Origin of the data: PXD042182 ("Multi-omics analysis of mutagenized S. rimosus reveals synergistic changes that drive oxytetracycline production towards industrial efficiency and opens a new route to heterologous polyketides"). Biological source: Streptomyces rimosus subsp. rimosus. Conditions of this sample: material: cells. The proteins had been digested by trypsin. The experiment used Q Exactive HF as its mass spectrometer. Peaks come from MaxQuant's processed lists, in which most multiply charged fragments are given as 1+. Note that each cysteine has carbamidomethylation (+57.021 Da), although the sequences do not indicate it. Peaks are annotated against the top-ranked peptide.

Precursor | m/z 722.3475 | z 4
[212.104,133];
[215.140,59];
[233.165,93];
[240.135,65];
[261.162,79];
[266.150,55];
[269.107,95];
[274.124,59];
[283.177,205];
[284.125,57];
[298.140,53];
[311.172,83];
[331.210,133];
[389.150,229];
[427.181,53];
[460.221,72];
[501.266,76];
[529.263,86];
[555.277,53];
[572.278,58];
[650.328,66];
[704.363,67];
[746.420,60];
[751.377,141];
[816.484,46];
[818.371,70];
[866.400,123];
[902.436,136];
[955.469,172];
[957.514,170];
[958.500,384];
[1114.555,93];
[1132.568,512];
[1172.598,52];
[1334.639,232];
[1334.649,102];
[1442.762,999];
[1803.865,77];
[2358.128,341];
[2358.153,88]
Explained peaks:
| m/z | ion |
|---|---|
| 331.210 | y3 +VGR |
| 650.328 | y6 +GFD |
| 751.377 | y7 +T |
| 866.400 | y8 +D |
| 1334.639 | y13 |
| 1803.865 | y17 |
| 902.436 | y17++ |
| 2358.128 | y22 |
| 261.162 | b2 +FL |
| 529.263 | b4 +MH |
| 233.165 | a2 |
| 501.266 | a4 |
| 283.177 | KPG internal |
| 298.140 | PAE internal |
| 427.181 | PAEE internal |
| 555.277 | PAEEK internal |
Candidate: FLMHPAEEKPDEKPGADKDTGFDVGR, 90%
Formula: C126H192N34O42S
Calculated monoisotopic mass: 2885.3654 Da
Intensity explained: 34%
Backbone bonds with an ion: 8 of 25
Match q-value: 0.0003
Source protein: Transcriptional regulator BetI (SRIMR7_37920, A0ABY3ZCM4)
Protein positions: 137-162
Species: Streptomyces rimosus
Neutral mass: 2885.361 Da
Residues the ladder does not order: F1-L2, M3-H4, P5-K9, P10-K13, P14-K18, G21-D23, V24-R26